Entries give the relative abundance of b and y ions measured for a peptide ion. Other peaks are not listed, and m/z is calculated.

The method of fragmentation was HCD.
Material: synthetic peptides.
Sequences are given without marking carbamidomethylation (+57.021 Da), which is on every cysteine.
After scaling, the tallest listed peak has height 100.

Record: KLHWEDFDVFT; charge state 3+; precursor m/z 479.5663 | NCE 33
120.066 100 y(1)+
190.126 1 b(3)++
242.186 5 b(2)+
267.134 17 y(2)+
283.166 1 b(4)++
347.687 3 b(5)++
379.245 24 b(3)+
405.201 16 b(6)++
478.735 12 b(7)++
536.248 81 b(8)++
565.325 9 b(4)+
585.783 6 b(9)++
694.367 8 b(5)+
809.394 11 b(6)+
956.462 5 b(7)+
1071.489 49 b(8)+
1170.558 12 b(9)+

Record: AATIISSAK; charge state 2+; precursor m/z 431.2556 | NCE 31
143.081 26 b(2)+
147.113 30 y(1)+
218.150 5 y(2)+
244.129 15 b(3)+
253.153 3 y(5)++
305.182 9 y(3)+
309.695 3 y(6)++
392.214 33 y(4)+
505.298 100 y(5)+
618.382 36 y(6)+
719.430 49 y(7)+
790.467 6 y(8)+

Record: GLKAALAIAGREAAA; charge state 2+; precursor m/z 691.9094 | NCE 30
161.092 6 y(2)+
171.113 4 b(2)+
299.208 11 b(3)+
370.245 51 b(4)+
441.282 43 b(5)+
511.827 2 b(11)++
517.273 4 y(5)+
554.366 39 b(6)+
574.294 38 y(6)+
576.348 8 b(12)++
606.857 41 y(13)++
611.867 23 b(13)++
625.403 30 b(7)+
645.331 57 y(7)+
647.385 26 b(14)++
738.487 17 b(8)+
758.416 59 y(8)+
809.524 15 b(9)+
829.453 100 y(9)+
942.537 58 y(10)+
1013.574 65 y(11)+
1022.647 2 b(11)+
1084.611 61 y(12)+
1212.706 4 y(13)+

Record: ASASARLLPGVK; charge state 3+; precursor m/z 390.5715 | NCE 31
147.113 69 y(1)+
159.076 39 b(2)+
200.631 2 y(4)++
246.181 14 y(2)+
272.646 1 b(6)++
303.203 10 y(3)+
391.766 1 y(7)++
400.255 67 y(4)+
427.285 5 y(8)++
470.801 39 y(9)++
506.319 95 y(10)++
513.340 6 y(5)+
544.284 2 b(6)+
549.835 100 y(11)++
626.424 4 y(6)+
657.368 2 b(7)+
770.452 1 b(8)+
940.594 6 y(9)+

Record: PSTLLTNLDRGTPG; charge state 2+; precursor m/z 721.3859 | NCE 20
173.092 100 y(2)+
185.092 4 b(2)+
274.140 2 y(3)+
286.140 5 b(3)+
331.161 1 y(4)+
399.224 12 b(4)+
487.262 4 y(5)+
512.308 16 b(5)+
556.309 2 b(10)++
584.820 3 b(11)++
602.289 8 y(6)+
613.356 8 b(6)+
629.344 1 y(12)++
635.344 73 b(12)++
683.870 4 b(13)++
715.373 6 y(7)+
727.398 2 b(7)+
829.416 12 y(8)+
840.483 3 b(8)+
930.464 32 y(9)+
955.509 3 b(9)+
1043.548 17 y(10)+
1111.611 3 b(10)+
1156.632 4 y(11)+
1168.632 2 b(11)+
1257.680 5 y(12)+
1269.680 81 b(12)+
1344.712 2 y(13)+

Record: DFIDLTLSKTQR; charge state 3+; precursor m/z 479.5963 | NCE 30
175.119 20 y(1)+
263.103 33 b(2)+
303.178 3 y(2)+
310.180 3 y(5)++
366.722 15 y(6)++
376.187 2 b(3)+
404.225 16 y(3)+
417.246 31 y(7)++
473.788 42 y(8)++
531.301 99 y(9)++
532.320 18 y(4)+
587.843 100 y(10)++
619.352 55 y(5)+
661.377 3 y(11)++
732.436 39 y(6)+
833.484 41 y(7)+
946.568 8 y(8)+
1061.595 4 y(9)+

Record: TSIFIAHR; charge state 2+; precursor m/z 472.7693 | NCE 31
175.119 17 y(1)+
189.087 20 b(2)+
248.653 1 y(4)++
302.171 8 b(3)+
312.178 8 y(2)+
322.187 10 y(5)++
378.729 7 y(6)++
383.215 35 y(3)+
422.245 4 y(7)++
449.239 3 b(4)+
496.299 48 y(4)+
643.367 100 y(5)+
756.452 26 y(6)+
843.484 7 y(7)+

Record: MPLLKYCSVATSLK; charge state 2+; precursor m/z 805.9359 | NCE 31
147.113 33 y(1)+
229.101 12 b(2)+
260.197 16 y(2)+
342.185 100 b(3)+
347.229 18 y(3)+
448.277 17 y(4)+
455.269 35 b(4)+
519.314 11 y(5)+
578.805 19 y(10)++
583.364 10 b(5)+
635.347 17 y(11)++
705.414 16 y(7)+
740.416 38 y(13)++
746.427 12 b(6)+
865.445 32 y(8)+
1028.508 84 y(9)+
1156.603 63 y(10)+
1269.687 27 y(11)+

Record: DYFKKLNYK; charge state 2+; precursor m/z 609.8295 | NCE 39
147.113 100 y(1)+
279.098 62 b(2)+
310.176 58 y(2)+
397.250 12 y(6)++
424.219 58 y(3)+
426.166 6 b(3)+
470.784 26 y(7)++
537.303 58 y(4)+
552.316 9 y(8)++
665.398 77 y(5)+
682.356 6 b(5)+
793.493 48 y(6)+
795.440 16 b(6)+
909.483 4 b(7)+
940.561 30 y(7)+
1072.546 2 b(8)+

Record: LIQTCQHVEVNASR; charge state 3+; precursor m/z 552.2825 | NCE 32
175.119 30 y(1)+
227.175 36 b(2)+
333.188 9 y(3)+
447.231 41 y(4)+
456.238 25 y(8)++
546.299 30 y(5)+
600.283 33 y(10)++
650.807 100 y(11)++
661.830 18 b(11)++
675.342 80 y(6)+
714.836 56 y(12)++
771.378 27 y(13)++
774.410 69 y(7)+
911.469 52 y(8)+
1039.528 15 y(9)+
1199.559 10 y(10)+